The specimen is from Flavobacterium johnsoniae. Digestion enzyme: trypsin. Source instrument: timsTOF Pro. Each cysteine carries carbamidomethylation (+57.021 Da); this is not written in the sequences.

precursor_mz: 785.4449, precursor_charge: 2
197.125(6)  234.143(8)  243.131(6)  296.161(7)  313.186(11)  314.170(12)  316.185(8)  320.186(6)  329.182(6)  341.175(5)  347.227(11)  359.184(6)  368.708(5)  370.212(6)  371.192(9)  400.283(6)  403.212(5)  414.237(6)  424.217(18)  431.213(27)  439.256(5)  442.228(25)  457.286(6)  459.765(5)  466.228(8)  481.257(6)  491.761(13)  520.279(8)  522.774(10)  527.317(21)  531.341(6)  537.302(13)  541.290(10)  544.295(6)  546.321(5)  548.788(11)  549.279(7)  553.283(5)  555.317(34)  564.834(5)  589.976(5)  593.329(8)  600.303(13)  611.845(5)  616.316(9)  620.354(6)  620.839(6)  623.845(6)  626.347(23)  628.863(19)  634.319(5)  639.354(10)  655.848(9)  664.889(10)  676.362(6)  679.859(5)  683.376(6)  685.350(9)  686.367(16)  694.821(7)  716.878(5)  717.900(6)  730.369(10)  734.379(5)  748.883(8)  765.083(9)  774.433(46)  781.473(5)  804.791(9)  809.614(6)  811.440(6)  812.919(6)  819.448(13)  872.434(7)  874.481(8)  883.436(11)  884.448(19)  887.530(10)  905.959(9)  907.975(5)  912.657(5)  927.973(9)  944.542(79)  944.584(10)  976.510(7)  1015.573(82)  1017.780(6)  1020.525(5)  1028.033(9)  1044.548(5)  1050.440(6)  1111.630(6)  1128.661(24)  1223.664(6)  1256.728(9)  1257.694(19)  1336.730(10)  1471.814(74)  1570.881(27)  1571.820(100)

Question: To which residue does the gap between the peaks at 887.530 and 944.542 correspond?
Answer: The two peaks differ by 57.012; this matches glycine (G), residue mass 57.021.

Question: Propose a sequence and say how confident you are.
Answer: ELAQLAGIDQALISK (near certain, 99%)

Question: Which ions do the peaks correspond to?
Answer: 234.143 = y2; 347.227 = y3; 531.341 = y5; 774.433 = y7; 887.530 = y8; 944.542 = y9; 1015.573 = y10; 1128.661 = y11; 564.834 = y11^2+; 1256.728 = y12; 628.863 = y12^2+; 243.131 = b2; 314.170 = b3; 442.228 = b4; 555.317 = b5; 626.347 = b6; 683.376 = b7; 1223.664 = b12; 1336.730 = b13; 1111.630 = y11-17; 620.354 = y12-17^2+; 296.161 = b3-18; 424.217 = b4-18; 537.302 = b5-18; 527.317 = a5; 313.186 = LAQ internal

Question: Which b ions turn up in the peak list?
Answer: b2, b3, b4, b5, b6, b7, b12 and b13.